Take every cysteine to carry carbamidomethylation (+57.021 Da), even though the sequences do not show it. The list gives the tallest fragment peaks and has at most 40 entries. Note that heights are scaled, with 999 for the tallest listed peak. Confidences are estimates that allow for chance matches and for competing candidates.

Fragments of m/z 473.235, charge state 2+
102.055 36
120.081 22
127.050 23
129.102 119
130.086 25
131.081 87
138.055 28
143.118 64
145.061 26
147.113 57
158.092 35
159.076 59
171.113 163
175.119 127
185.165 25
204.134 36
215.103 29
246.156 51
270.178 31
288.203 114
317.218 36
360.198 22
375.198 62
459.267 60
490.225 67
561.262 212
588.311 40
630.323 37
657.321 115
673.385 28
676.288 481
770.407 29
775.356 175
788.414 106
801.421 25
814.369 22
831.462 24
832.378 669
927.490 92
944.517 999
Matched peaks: y1 +R (175.119); y2 +A (246.156); y3 +E (375.198); y4 +D (490.225); y5 +A (561.262); y6 +D (676.288); y7 +V (775.356); y8 +G (832.378); b2 +IG (171.113); b3 +V (270.178); y1-NH3 (158.092); y8-H2O (814.369); a2 (143.118); internal VD (215.103); immonium E (102.055)
Putative peptide: IGVDADEAR [99%]
Mods: none; Neutral mass: 944.455 Da; Residues the ladder does not order: none

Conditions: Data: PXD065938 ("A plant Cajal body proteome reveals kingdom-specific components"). Source species: Nicotiana benthamiana. Conditions of this sample: material: leaf nuclear fractions and isolated Cajal bodies; extract: fluorescence-activated sorted nuclei and particles, crosslink reversed; method: label-free, Orbitrap Exploris 480, top20 HCD; pooled peak list. Protein cleavage by trypsin. Note that fragments of known charge are reported as if singly charged.